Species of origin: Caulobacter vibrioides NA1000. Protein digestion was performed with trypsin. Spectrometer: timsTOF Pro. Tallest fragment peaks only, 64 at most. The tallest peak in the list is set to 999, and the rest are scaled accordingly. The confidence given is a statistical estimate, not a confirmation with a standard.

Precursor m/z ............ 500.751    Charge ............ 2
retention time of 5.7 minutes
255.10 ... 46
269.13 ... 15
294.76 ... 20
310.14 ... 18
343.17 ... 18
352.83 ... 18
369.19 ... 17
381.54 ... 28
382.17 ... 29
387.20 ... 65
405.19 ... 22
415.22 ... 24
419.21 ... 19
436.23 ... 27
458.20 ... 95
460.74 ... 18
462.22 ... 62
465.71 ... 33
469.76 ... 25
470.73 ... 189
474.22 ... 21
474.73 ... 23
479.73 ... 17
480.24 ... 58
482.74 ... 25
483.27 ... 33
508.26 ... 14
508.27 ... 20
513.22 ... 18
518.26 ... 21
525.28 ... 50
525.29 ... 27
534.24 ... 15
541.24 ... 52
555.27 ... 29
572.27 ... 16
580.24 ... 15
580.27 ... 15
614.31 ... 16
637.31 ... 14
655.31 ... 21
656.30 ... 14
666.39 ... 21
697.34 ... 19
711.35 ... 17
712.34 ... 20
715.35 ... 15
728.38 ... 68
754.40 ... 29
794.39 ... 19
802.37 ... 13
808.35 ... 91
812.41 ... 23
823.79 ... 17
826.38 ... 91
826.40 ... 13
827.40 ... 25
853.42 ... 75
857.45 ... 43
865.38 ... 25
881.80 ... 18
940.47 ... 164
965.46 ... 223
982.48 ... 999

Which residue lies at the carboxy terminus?
Arginine (R)

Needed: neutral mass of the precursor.
Using (m/z − 1.00728) × 2, the mass is 999.487 Da.

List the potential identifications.
ERGDRPDR
Probability correct: 99%
Could also be: none found

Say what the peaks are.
{"b2-NH3": 269.13, "b3": 343.17, "y3-H2O": 369.19, "y3": 387.20, "y7++": 436.23, "b4": 458.20, "y4-H2O": 525.29, "y6-H2O": 697.34, "b6": 711.35, "y6": 715.35, "b7-H2O": 808.35, "b7": 826.38}